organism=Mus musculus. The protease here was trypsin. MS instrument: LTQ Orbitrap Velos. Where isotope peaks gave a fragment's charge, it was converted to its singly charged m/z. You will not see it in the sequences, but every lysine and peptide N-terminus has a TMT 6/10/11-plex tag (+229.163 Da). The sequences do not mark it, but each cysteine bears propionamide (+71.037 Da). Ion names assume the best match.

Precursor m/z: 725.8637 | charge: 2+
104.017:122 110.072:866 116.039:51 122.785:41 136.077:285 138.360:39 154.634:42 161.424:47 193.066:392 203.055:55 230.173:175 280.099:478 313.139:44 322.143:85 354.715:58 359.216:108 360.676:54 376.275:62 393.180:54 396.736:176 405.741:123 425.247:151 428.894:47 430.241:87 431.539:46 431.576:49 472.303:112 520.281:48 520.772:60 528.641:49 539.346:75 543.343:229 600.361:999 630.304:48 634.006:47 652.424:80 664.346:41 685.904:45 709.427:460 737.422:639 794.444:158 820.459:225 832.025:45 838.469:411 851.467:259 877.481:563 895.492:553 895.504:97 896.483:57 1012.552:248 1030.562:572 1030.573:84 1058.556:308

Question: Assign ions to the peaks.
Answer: b4+ = 600.36; imm. H = 110.07; b5+ = 737.42; a8+ = 1030.56; b7-H2O+ = 877.48; b7+ = 895.49; y2+ = 280.10; a5+ = 709.43; b6+ = 838.47; y1+ = 193.07; b8+ = 1058.56; imm. Y = 136.08; b3+ = 543.34; b6-H2O+ = 820.46; whole tag = 230.17; b2+ = 472.30; b1+ = 359.22; internal-TGY = 322.14; b8-H2O++ = 520.77; y3+ = 393.18

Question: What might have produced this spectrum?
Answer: ELAGHTGYLSC
Confidence: confident

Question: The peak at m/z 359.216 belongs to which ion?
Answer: The ion observed at m/z 359.216 is b1+. It represents the first residue (E), charge 1+.